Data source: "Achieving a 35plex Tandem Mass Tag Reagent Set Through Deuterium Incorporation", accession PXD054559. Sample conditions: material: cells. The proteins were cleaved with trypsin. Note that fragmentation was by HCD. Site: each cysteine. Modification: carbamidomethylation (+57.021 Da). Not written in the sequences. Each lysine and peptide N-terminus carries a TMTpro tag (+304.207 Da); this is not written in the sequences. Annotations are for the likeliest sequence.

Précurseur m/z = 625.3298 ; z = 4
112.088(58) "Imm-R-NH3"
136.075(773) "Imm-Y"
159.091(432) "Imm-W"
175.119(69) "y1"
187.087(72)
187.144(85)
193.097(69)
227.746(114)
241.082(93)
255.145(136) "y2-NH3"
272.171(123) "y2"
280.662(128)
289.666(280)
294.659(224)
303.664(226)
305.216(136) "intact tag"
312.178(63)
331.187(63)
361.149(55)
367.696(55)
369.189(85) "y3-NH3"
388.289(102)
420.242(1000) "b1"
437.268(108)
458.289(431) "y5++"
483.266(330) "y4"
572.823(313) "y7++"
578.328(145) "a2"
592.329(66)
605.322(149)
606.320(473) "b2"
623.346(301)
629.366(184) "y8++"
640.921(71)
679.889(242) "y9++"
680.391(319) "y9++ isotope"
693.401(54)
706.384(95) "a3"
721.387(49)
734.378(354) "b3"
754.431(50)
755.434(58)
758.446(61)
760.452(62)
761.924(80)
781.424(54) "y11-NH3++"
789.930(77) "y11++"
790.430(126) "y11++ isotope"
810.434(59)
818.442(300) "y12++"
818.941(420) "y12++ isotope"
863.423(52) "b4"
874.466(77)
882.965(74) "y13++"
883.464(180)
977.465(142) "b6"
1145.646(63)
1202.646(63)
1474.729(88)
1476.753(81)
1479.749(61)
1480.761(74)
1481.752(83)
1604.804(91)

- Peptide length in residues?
  16 amino acid residues.

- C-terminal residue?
  R, arginine.

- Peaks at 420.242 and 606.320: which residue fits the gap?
  gap=186.078; residue=tryptophan (W); residue mass=186.079

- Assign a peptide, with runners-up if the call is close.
  DWQEGGYTINDKPNPR
Reliability: 99%

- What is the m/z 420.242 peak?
  At m/z 420.242: b1, corresponding to the first residue (D), charge 1+.

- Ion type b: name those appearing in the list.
  b1, b2, b3, b4 and b6.

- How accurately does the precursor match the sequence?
  The theoretical m/z is 625.3284, which gives an error of +2.2 ppm.